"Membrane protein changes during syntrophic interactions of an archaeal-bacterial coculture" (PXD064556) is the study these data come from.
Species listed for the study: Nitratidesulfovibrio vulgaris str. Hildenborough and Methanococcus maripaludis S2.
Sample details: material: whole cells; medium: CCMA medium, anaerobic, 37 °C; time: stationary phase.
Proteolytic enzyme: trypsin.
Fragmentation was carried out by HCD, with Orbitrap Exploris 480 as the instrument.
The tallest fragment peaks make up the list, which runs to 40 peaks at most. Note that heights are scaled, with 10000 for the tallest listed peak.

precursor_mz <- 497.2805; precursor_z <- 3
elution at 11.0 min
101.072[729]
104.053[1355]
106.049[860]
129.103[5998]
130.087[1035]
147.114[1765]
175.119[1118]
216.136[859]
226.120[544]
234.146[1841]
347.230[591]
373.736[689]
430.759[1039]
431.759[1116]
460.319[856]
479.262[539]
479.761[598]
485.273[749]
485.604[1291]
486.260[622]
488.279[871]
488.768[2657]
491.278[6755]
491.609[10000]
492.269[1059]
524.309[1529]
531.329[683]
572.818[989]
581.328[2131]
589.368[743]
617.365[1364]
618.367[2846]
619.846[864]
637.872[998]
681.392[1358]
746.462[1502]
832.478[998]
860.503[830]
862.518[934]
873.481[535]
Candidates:
1. QSLNSKDKELLSK (near certain)
Modified residues: none; Calculated mass: 1488.8148 Da; Cleavages seen: 9 of 12; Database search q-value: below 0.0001; Observed mass: 1488.820 Da; Order not shown by the fragments: S5-K6, D7-E9
Fragment ions:
101.072[729] "a1"
104.053[1355] "?"
106.049[860] "?"
129.103[5998] "y1-H2O"
130.087[1035] "y1-NH3"
147.114[1765] "y1"
175.119[1118] "?"
216.136[859] "y2-H2O"
226.120[544] "?"
234.146[1841] "y2"
347.230[591] "y3"
373.736[689] "?"
430.759[1039] "?"
431.759[1116] "?"
460.319[856] "y4"
479.262[539] "?"
479.761[598] "?"
485.273[749] "?"
485.604[1291] "?"
486.260[622] "internal DKEL"
488.279[871] "?"
488.768[2657] "?"
491.278[6755] "precursor-H2O+++"
491.609[10000] "precursor-NH3+++"
492.269[1059] "?"
524.309[1529] "y9++"
531.329[683] "?"
572.818[989] "y10-NH3++"
581.328[2131] "y10++"
589.368[743] "?"
617.365[1364] "?"
618.367[2846] "?"
619.846[864] "b11-H2O++"
637.872[998] "y11++"
681.392[1358] "y12++"
746.462[1502] "?"
832.478[998] "y7"
860.503[830] "?"
862.518[934] "?"
873.481[535] "?"